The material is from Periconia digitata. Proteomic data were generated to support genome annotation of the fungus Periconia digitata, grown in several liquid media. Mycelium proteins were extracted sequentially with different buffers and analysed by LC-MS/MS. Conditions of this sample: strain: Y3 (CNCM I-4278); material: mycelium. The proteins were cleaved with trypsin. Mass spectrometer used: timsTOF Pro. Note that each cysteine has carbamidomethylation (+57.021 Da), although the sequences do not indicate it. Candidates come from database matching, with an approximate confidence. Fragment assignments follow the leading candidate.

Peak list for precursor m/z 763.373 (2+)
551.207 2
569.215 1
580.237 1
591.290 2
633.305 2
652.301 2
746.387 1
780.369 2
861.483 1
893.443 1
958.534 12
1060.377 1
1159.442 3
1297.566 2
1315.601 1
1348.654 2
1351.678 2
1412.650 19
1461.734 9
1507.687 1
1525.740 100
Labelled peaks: 652.301 y6 | 780.369 y7 | 893.443 y8 | 1315.601 y11 | 1412.650 y12 | 633.305 b5 | 746.387 b6 | 1348.654 y12-CH4SO | 1525.740 precursor
Putative peptide: IPQFM[Oxidation]LQGGDFTR
Match probability: 0.90
Next best: none close
Modified residues: oxidation on M5 | Molecular formula: C68H104N18O20S | Theoretical neutral mass: 1524.7395 Da | Explained intensity: 78% | Bonds covered: 5 of 12 | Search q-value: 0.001 | Protein: Peptidyl-prolyl cis-trans isomerase (PDIGIT_LOCUS7864, A0A9W4UH55) | Protein's organism: Periconia digitata | Termini: one end was not made by the enzyme